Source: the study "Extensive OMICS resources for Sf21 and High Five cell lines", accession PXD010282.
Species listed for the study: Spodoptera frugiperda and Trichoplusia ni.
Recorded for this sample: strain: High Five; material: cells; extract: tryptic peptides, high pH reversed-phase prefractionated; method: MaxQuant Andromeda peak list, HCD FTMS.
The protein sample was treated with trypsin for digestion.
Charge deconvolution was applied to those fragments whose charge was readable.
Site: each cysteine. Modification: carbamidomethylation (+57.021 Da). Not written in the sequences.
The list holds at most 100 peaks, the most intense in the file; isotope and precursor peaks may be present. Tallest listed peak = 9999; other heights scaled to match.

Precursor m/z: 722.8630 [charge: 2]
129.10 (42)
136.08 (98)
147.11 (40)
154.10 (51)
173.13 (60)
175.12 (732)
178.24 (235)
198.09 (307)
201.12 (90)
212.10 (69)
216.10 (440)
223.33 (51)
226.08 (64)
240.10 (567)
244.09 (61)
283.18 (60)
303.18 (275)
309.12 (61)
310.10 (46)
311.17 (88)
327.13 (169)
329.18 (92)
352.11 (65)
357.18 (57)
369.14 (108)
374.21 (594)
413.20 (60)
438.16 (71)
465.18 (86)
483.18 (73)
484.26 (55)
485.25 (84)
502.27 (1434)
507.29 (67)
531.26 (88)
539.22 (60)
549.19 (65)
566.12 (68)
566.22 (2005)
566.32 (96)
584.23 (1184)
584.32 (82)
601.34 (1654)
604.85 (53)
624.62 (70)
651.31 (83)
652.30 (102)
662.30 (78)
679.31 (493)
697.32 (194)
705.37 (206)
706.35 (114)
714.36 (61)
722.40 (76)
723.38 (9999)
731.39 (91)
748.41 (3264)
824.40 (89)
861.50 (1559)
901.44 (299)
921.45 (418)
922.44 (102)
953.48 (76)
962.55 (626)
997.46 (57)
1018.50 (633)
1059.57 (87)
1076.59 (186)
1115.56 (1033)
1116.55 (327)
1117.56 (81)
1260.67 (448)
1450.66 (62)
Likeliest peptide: (pyro)-QQENTLFVQAQR
Match probability: 99%
Precursor error: +0.6 ppm; Share of listed intensity explained: 51%; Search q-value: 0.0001
Ions assigned: y1 at 175.12; internal NT-H2O at 198.09; a2 at 212.10; internal NT at 216.10; internal EN-H2O at 226.08; b2 at 240.10; internal EN at 244.09; y2 at 303.18; internal NTL-H2O at 311.17; internal NTL at 329.18; b3-NH3 at 352.11; y3-NH3 at 357.18; b3 at 369.14; y3 at 374.21; b4-H2O at 465.18; b4 at 483.18; y4-NH3 at 485.25; y4 at 502.27; b5-H2O at 566.22; b5 at 584.23; y5-NH3 at 584.32; y5 at 601.34; b6-H2O at 679.31; b6 at 697.32; parent-NH3(2+) at 714.36; y6-NH3 at 731.39; y6 at 748.41; y7 at 861.50; y8 at 962.55; y9-NH3 at 1059.57; y9 at 1076.59